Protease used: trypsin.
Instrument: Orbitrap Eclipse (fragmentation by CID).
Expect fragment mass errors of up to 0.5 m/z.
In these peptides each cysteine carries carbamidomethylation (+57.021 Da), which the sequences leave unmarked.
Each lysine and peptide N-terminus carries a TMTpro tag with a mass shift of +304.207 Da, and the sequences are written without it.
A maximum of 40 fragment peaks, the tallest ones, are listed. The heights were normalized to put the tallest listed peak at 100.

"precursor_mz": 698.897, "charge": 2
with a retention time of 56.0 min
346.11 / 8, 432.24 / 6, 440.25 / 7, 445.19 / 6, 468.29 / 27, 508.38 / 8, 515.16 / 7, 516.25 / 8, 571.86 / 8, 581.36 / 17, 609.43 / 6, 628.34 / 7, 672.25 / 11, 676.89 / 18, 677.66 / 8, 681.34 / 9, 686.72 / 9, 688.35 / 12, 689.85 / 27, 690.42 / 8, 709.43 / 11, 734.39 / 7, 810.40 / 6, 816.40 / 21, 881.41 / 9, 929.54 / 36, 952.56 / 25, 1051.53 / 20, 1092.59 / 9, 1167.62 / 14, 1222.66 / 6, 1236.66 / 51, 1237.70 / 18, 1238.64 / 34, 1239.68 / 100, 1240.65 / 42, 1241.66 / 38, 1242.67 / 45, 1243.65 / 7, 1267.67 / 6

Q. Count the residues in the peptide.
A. 11 residues in total.

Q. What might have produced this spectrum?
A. YLQTAAVGGGR, 0.99

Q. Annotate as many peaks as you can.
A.
mz,ion
346.11,y4
440.25,a1
445.19,y5
468.29,b1
516.25,y6
581.36,b2
681.34,a3
688.35,y8
689.85,precursor-H2O++
709.43,b3
810.40,b4
816.40,y9
881.41,b5
929.54,y10
952.56,b6
1051.53,b7
1222.66,b10